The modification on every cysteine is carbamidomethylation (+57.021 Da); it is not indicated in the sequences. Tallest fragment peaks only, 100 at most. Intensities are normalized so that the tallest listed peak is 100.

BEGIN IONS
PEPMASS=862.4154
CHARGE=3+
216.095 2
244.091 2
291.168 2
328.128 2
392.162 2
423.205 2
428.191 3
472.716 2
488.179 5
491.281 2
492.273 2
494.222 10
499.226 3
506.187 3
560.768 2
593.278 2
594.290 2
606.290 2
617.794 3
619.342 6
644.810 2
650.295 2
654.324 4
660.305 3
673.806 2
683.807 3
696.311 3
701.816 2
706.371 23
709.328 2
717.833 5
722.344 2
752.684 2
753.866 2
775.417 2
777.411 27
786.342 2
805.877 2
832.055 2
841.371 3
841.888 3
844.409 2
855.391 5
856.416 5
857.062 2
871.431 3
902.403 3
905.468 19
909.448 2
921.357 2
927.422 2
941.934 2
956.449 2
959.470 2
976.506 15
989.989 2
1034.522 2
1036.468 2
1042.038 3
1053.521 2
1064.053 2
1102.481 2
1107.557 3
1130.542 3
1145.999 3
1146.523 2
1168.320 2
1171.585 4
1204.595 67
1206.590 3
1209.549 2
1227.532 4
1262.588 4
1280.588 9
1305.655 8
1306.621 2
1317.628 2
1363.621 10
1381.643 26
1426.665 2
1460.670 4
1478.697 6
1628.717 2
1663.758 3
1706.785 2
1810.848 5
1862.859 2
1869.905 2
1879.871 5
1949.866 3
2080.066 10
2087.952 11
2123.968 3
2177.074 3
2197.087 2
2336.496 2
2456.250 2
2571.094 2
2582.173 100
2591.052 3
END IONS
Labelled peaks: 291.168: y3 | 491.281: y5 | 619.342: y7 | 706.371: y8 | 777.411: y9 | 905.468: y10 | 976.506: y11 | 1107.557: y12 | 1204.595: y13 | 1305.655: y14 | 871.431: y18^2 | 1869.905: y19 | 2080.066: y21 | 1171.585: y23^2 | 244.091: b2 | 506.187: b4 | 1209.549: b10 | 1280.588: b11 | 1381.643: b12 | 1478.697: b13 | 1879.871: b17 | 959.470: y11-NH3 | 594.290: y13-NH3^2 | 644.810: y14-NH3^2 | 2177.074: y22-H2O | 488.179: b4-H2O | 1262.588: b11-H2O | 1363.621: b12-H2O | 1460.670: b13-H2O | 1663.758: b15-NH3 | 1862.859: b17-NH3 | 1949.866: b18-NH3 | 216.095: a2 | 856.416: prec-H2O^3
Top hit: ENFDPLQHVEATPMAQASGASISGK
Posterior probability: 99%
Chemical formula: C110H173N31O39S; Theoretical neutral mass: 2584.2228 Da; Precursor error: +0.6 ppm; Bond coverage: 15 of 24; Precursor neutral mass: 2584.224 Da

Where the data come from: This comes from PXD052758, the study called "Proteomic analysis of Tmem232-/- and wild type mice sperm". Sample source (organism): Mus musculus. Sample details: material: sperm from caudal epididymis; time: 8 weeks old; multiplexed genotypes: Tmem232 knockout and wild type. Enzymatic digestion was performed using trypsin. MS/MS acquired on timsTOF Pro. These are deconvoluted peaks, so an ion of higher charge, the precursor included, can appear at its 1+ m/z.